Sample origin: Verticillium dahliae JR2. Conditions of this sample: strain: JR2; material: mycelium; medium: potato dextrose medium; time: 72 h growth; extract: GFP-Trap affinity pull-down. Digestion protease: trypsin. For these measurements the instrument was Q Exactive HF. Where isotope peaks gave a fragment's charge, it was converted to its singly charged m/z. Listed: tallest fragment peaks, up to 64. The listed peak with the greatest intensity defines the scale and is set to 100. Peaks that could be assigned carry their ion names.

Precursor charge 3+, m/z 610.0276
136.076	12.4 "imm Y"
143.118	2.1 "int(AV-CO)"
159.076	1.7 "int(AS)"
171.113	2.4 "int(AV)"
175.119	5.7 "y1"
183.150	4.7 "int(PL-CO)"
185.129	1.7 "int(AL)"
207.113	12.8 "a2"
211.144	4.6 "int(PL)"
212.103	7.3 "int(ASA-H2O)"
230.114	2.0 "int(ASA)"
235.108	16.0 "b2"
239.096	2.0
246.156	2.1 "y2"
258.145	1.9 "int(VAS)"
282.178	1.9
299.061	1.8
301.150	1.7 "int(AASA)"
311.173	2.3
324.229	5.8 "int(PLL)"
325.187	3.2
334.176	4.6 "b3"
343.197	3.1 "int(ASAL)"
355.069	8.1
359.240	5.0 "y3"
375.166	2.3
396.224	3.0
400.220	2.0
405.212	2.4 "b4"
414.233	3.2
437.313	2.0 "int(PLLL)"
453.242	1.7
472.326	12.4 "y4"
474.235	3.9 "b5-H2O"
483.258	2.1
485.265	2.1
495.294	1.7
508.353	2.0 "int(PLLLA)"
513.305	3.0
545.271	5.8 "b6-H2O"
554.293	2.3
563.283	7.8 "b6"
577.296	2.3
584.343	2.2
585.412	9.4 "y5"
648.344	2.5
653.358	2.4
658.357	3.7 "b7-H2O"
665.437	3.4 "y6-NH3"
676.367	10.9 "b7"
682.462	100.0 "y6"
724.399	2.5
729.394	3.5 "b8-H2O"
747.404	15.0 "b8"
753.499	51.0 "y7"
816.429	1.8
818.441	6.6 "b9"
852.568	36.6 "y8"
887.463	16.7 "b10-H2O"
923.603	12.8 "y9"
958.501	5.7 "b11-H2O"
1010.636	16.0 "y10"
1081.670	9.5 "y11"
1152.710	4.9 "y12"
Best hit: YAVASALAASAVAPLLLAR [high]
Modified residues: none; Error: -0.5 ppm; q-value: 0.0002